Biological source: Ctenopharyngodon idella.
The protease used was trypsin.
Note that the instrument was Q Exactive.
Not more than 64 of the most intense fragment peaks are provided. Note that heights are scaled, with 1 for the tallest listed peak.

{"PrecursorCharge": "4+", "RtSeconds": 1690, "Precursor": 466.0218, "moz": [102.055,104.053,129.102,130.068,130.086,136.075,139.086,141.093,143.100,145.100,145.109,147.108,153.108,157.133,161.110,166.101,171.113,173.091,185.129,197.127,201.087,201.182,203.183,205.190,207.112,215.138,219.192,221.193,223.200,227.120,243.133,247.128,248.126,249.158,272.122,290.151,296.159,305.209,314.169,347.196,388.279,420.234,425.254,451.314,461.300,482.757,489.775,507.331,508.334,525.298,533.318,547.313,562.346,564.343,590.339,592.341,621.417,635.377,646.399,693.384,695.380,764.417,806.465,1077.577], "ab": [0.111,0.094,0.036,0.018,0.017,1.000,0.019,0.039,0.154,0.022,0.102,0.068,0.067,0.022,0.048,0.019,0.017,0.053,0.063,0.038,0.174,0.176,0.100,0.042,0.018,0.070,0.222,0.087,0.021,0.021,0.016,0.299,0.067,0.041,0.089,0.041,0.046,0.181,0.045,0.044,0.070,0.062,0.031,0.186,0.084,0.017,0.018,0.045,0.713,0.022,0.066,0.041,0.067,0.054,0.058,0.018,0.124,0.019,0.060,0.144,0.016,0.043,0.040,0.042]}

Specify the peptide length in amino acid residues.
Number of residues: 11.

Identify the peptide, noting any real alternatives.
MK[iTRAQ8plex]EIAEAYLGK[iTRAQ8plex] (confident)

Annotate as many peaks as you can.
102.055 imm(E), 104.053 imm(M), 136.075 imm(Y), 157.133 int(IA-CO), 171.113 int(LG), 173.091 int(AE-CO), 185.129 int(IA), 201.087 int(AE), 215.138 int(EI-CO), 243.133 int(EI), 272.122 int(AEA), 296.159 int(EIA-H2O), 305.209 intact tag, 314.169 int(EIA), 347.196 b3(2+), 451.314 y1, 508.334 y2, 547.313 b2-NH3, 562.346 int(K[iTRAQ8plex]E), 564.343 b2, 621.417 y3, 693.384 b3, 806.465 b4, 1077.577 b7

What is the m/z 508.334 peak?
The peak at m/z 508.334 belongs to y2, i.e. the last 2 residues (GK), charge 1+.

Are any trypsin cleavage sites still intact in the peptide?
1, located after K2.

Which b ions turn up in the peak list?
b2, b3, b4 and b7.

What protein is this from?
Heat shock cognate 71 kDa protein (F4YAX4), residues 127 to 137; the same sequence is also encoded elsewhere (other genes: 3).